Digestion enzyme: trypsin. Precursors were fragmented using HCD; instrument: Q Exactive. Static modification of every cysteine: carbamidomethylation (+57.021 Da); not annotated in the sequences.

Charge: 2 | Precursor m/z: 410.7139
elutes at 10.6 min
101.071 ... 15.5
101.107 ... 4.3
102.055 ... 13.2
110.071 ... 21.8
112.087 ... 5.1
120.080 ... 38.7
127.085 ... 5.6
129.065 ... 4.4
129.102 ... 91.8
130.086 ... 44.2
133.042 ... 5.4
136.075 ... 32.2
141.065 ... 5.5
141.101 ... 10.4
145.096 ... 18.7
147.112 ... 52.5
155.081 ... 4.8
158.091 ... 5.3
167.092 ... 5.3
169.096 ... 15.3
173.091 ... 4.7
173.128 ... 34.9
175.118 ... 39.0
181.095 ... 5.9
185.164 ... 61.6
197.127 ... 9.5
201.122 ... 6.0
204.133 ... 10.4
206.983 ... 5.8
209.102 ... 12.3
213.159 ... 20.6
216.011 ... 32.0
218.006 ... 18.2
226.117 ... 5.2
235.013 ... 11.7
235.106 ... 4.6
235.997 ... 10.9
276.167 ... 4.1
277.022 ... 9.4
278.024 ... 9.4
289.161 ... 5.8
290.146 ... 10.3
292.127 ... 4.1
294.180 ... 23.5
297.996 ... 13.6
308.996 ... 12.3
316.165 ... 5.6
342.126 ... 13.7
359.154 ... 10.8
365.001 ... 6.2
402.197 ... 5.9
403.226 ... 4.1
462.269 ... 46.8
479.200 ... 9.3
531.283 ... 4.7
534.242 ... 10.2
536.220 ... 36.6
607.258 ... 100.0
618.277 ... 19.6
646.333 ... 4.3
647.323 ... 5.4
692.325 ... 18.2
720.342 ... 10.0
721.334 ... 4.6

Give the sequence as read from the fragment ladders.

The neutral mass is 819.413 Da for the 2+ precursor at m/z 410.7139.

Beginning at water plus a proton (19.018), read the y ions from the C-terminus:
y1 147.112: +128.094 = K
y2 294.180: +147.068 = F
y4 462.269: +168.089 = a gap consistent with A + P
y6 692.325: +230.056 = perhaps D + D
From the end of the y ladder to the whole peptide (MH+): 128.10 = K

Result: K[230.056 Da][168.089 Da]FK, incomplete where a mass is shown.

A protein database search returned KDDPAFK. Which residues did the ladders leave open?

The gap of 230.056 is DD, calculated 230.054.
The gap of 168.089 is PA, calculated 168.090.
Its calculated mass is 819.413 Da, and the precursor gives 819.413.

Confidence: fairly high
Peak labels: y1 = 147.112; y2 = 294.180; y4 = 462.269; y6 = 692.325; b3 = 359.154; y1-H2O = 129.102; y1-NH3 = 130.086; y2-H2O = 276.167; b2-H2O = 226.117; b3-NH3 = 342.126; a1 = 101.107; prec-NH3^2 = 402.197; PAF internal = 316.165; imm F = 120.080